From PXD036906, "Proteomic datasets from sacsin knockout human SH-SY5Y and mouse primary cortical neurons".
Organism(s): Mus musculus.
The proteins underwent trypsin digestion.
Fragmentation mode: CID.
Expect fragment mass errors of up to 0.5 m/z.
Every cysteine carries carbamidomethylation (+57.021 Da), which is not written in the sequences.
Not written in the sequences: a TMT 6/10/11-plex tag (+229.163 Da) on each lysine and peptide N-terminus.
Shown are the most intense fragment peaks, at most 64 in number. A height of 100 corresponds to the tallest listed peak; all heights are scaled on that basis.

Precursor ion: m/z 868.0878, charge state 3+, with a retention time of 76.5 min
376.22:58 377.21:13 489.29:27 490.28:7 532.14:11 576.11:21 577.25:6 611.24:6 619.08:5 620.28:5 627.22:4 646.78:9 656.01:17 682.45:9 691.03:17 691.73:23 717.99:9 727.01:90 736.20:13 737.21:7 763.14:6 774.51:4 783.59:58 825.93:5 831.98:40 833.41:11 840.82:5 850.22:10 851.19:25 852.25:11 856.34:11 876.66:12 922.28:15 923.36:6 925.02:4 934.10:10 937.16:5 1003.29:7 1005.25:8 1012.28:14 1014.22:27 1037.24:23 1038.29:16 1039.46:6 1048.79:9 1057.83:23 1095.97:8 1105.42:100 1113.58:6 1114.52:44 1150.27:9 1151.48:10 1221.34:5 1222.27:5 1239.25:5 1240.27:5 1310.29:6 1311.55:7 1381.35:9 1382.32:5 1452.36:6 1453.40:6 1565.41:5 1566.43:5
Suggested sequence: CAASGSSSSGSAAAALDADCSLK, 99%
Error: -0.0 ppm; Matched intensity: 81%; Cleavages seen: 16 of 22; Species: Mus musculus; Observed mass: 2601.242 Da
Fragment matches:
y1+	376.22
y1+ M+1	377.21
y2+	489.29
y2+ M+1	490.28
b3+	532.14
y3+	576.11
y3+ M+1	577.25
b4+	619.08
b13-H2O++ or y10++	646.78
b13++	656.01
y11++ or b14-H2O++	682.45
b14++	691.73
y12++ or b15-H2O++	717.99
b15++	727.01
y4+	736.20
y4+ M+1	737.21
b6+	763.14
b16++	783.59
b17-H2O++	831.98
y15++	833.41
b17++	840.82
b7+	850.22
y5+	851.19
y5+ M+1	852.25
y16++ or b18++	876.66
y6+	922.28
y6+ M+1	923.36
b19++	934.10
b8+	937.16
b20++	1014.22
y7+	1037.24
y7+ M+1	1038.29
b21++	1057.83
b22-H2O++ or b22-NH3++	1105.42
y8+ or b11-H2O+	1150.27
b12+	1239.25
b12+ M+1	1240.27
b13+	1310.29
b14+	1381.35
b14+ M+1	1382.32
b15+	1452.36
b15+ M+1	1453.40
b16+	1565.41
b16+ M+1	1566.43